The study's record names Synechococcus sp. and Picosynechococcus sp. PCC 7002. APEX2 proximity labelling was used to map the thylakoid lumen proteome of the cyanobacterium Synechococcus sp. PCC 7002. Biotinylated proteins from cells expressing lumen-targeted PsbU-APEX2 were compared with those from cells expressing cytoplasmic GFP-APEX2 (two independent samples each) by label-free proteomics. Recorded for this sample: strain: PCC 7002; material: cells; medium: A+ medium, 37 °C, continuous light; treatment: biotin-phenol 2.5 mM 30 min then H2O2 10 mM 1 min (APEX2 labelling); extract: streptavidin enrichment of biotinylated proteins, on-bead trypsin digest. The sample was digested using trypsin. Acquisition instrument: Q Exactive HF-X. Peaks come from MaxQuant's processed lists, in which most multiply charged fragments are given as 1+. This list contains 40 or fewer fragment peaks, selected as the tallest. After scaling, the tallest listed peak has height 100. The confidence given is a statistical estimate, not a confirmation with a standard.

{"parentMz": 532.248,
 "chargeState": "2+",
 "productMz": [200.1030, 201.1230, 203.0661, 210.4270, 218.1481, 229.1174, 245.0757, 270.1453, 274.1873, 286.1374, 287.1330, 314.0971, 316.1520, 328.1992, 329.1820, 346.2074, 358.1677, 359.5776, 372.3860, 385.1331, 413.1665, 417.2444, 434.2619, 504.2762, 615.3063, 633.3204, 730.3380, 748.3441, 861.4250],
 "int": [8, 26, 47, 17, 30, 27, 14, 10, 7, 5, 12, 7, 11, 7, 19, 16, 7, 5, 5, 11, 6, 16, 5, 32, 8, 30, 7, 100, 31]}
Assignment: SDLDESAQAK
Posterior probability: 99%
Monoisotopic mass: 1062.4829 Da; Protein: ATP synthase subunit b 1 (atpF1, B1XHZ0); Position in protein: 153-162; Measured neutral mass: 1062.481 Da; Order not fixed by the main ion series: S1-D2, A9-K10
Peak assignments: 218.1481 (y2+), 346.2074 (y3+), 417.2444 (y4+), 504.2762 (y5+), 633.3204 (y6+), 748.3441 (y7+), 861.4250 (y8+), 203.0661 (b2+), 316.1520 (b3+), 201.1230 (y2-NH3+), 328.1992 (y3-H2O+), 329.1820 (y3-NH3+), 615.3063 (y6-H2O+), 730.3380 (y7-H2O+), 413.1665 (b4-H2O+), 200.1030 (internal AQ), 229.1174 (internal DL), 245.0757 (internal DE), 287.1330 (internal SAQ)